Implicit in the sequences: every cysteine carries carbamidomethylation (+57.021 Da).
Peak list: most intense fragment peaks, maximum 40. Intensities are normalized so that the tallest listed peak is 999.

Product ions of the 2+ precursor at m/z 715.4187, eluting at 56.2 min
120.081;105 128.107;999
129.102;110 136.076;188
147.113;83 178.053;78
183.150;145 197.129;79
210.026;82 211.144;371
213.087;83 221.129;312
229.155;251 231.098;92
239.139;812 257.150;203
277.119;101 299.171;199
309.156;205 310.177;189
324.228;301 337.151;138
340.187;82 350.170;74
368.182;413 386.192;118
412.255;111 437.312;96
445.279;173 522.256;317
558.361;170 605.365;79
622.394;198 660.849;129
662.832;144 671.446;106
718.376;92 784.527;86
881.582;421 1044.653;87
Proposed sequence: (ac)-LTEYPLIINAIK
Confidence: high, 99%
Modified residues: acetylation on the N-terminus
Formula: C68H112N14O19
Monoisotopic mass: 1428.8228 Da
Share of listed intensity explained: 73%
Cleavages seen: 8 of 11
Protein match: Probable C-mannosyltransferase DPY19L2 (DPY19L2, Q6NUT2)
Taxon: Homo sapiens
Peaks accounted for:
120.081;105 [?] 128.107;999 [a1]
129.102;110 [y1-H2O] 136.076;188 [Y immonium]
147.113;83 [y1] 178.053;78 [?]
183.150;145 [int. PL-CO] 197.129;79 [?]
210.026;82 [?] 211.144;371 [int. PL]
213.087;83 [int. TE-H2O] 221.129;312 [?]
229.155;251 [a2] 231.098;92 [int. TE]
239.139;812 [b2-H2O] 257.150;203 [b2]
277.119;101 [?] 299.171;199 [int. INA]
309.156;205 [?] 310.177;189 [?]
324.228;301 [int. PLI] 337.151;138 [?]
340.187;82 [?] 350.170;74 [?]
368.182;413 [b3-H2O] 386.192;118 [b3]
412.255;111 [int. IINA] 437.312;96 [int. PLII]
445.279;173 [y4] 522.256;317 [?]
558.361;170 [y5] 605.365;79 [?]
622.394;198 [int. PLIINA] 660.849;129 [?]
662.832;144 [?] 671.446;106 [y6]
718.376;92 [?] 784.527;86 [y7]
881.582;421 [y8] 1044.653;87 [y9]

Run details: Sampled organism(s): Homo sapiens. Conditions of this sample: material: ejaculated spermatozoa. The peptides result from digestion with trypsin. MS2 fragmentation method: HCD.